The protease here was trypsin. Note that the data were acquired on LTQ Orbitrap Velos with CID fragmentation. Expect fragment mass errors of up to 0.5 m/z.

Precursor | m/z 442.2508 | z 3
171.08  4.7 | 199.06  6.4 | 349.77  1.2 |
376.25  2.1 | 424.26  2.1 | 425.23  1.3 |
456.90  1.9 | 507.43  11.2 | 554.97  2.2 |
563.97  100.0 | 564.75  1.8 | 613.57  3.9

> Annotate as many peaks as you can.
y9(2+) (563.97), y8(2+) (507.43), b2 (199.06), a2 (171.08), y10(2+) (613.57), y9-H2O(2+) (554.97), y9(3+) (376.25)

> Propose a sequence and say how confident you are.
VVITVDGFYRR (0.99)

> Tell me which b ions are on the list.
b2.